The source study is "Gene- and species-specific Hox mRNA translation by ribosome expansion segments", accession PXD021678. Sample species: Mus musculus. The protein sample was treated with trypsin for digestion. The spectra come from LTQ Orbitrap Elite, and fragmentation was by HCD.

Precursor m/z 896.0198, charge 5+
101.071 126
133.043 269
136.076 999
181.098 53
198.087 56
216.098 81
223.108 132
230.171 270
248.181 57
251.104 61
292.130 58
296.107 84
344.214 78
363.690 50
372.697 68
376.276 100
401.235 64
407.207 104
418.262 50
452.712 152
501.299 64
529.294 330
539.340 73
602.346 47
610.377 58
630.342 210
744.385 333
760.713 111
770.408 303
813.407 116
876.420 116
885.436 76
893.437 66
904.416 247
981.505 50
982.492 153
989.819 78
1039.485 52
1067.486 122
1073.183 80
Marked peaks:
376.276  y1 +K(+229.16)
539.340  y2 +Y
610.377  y3 +A
770.408  y4 +C(+57.02)
885.436  y5 +N(+0.98)
982.492  y6 +P
760.713  y15 3+
344.214  b1 +(+229.16)-N
401.235  b2 +G
529.294  b3 +Q
630.342  b4 +T
744.385  b5 +N
904.416  b6 +C(+57.02)
1067.486  b7 +Y
501.299  a3
602.346  a4
876.420  a6
1039.485  a7
198.087  int(TN-H2O)
216.098  int(TN)
223.108  int(SY-CO)
251.104  int(SY)
292.130  int(YQ)
101.071  Q immonium
133.043  C(cam) immonium
136.076  Y immonium
230.171  tag ion
What it could be:
- (+229.16)-NGQTNC(+57.02)YQSYSTM(+15.99)SITDC(+57.02)RETGSSK(+229.16)YPN(+0.98)C(+57.02)AYK(+229.16): moderate, 65%
- (+229.16)-NGQTNC(+57.02)YQSYSTM(+15.99)SITDC(+57.02)RETGSSK(+229.16)YPNC(+57.02)AYK(+229.16) picked at isotope +1: very low, 25%
- another sequence or form: very low, 10%
Source protein: Ribonuclease pancreatic (RNASE1, P61823); Position in protein: 93-124; Organism: Bos taurus